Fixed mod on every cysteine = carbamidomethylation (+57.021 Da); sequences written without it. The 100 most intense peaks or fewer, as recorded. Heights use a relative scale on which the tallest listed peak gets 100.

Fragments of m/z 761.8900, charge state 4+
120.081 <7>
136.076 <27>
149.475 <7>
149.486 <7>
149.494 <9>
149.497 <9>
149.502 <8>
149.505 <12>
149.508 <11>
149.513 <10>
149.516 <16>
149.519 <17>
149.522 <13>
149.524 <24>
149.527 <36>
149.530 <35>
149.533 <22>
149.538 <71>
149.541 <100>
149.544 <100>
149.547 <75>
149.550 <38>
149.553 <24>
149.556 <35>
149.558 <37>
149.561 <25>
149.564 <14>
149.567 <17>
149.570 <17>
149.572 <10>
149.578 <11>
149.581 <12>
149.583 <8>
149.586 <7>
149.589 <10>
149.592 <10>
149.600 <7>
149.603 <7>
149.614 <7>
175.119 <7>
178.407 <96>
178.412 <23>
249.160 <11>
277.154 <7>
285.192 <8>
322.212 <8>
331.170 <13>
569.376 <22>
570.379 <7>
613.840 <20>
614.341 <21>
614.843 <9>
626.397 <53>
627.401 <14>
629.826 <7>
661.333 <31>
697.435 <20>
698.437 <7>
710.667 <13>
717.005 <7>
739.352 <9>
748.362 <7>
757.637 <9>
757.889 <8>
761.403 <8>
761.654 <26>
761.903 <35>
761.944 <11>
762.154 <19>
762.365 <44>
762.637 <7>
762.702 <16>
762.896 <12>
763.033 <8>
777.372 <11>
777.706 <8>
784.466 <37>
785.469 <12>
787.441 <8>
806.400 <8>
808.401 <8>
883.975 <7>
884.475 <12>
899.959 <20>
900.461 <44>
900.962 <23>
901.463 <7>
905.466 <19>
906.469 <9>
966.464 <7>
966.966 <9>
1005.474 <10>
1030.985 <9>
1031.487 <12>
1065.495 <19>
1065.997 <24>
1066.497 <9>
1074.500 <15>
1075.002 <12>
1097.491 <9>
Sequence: LEIHGGP(ox)PQNYIASHTAEESLSAGPAILR
How sure: 0.10
Not ruled out: LEIHGGPP(ox)QNYIASHTAEESLSAGPAILR, 0.10; LEIH(ox)GGPPQNYIASHTAEESLSAGPAILR, 0.05; LEIHGGPPQNYIASH(ox)TAEESLSAGPAILR, 0.05
The site of the modification is ambiguous.
Precursor neutral mass: 3043.531 Da
Ions assigned, assuming the first:
175.119 → y1
569.376 → y5
285.192 → y5^2
626.397 → y6
697.435 → y7
784.466 → y8
966.464 → b18^2
1030.985 → b19^2
1074.500 → b20^2
1065.495 → b20-H2O^2
757.637 → p-NH3^4
136.076 → immonium Y
570.379 → y5 M+1
627.401 → y6 M+1
698.437 → y7 M+1
757.889 → p-NH3^4 M+1
785.469 → y8 M+1
966.966 → b18^2 M+1
1031.487 → b19^2 M+1
1065.997 → b20-H2O^2 M+1
1066.497 → b20-H2O^2 M+2
1075.002 → b20^2 M+1

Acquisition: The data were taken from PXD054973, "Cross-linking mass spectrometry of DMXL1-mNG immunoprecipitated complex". In terms of species, the sample is from Homo sapiens. Sample conditions: strain: U2OS; material: cells; genotype: DMXL1-mNeonGreen tagged; extract: anti-mNeonGreen immunoprecipitate, DSSO cross-linked peptides. The protease used was trypsin. Instrument: Orbitrap Fusion Lumos, HCD.